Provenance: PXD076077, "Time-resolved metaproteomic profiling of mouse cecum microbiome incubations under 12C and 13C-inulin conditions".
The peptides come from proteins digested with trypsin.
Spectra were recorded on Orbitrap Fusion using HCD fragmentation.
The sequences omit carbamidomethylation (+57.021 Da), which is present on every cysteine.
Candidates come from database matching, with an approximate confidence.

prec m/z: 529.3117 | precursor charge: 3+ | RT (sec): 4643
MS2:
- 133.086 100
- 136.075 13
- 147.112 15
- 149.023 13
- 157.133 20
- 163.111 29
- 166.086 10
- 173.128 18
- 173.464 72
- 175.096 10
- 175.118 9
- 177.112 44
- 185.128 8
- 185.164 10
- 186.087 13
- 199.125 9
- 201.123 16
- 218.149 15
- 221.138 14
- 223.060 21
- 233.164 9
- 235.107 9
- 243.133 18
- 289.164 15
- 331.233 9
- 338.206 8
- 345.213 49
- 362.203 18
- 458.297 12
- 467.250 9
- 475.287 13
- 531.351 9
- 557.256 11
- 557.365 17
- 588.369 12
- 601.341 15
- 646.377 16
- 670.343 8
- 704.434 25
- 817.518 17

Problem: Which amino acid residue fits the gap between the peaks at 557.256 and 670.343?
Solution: For a gap of 113.087, the match is leucine or isoleucine (L/I), with residue mass 113.084.

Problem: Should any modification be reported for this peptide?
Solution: No reportable modification.

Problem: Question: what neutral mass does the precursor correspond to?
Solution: It comes to 1584.913 Da, via (m/z − 1.00728) × 3.

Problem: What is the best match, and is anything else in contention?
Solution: {"ALDGAEIVLFVLPTK": 0.99}

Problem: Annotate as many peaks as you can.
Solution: 147.112 = y1 | 157.133 = a2 | 185.128 = b2 | 221.138 = y4-17^2 | 345.213 = y3 | 458.297 = y4 | 557.256 = b6 | 557.365 = y5 | 670.343 = b7 | 704.434 = y6 | 817.518 = y7

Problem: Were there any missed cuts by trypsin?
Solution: There are none.

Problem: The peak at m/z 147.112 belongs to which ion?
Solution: For m/z 147.112, the assignment is y1: the last residue (K), charge 1+.

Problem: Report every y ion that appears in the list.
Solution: y1, y3, y4, y5, y6 and y7.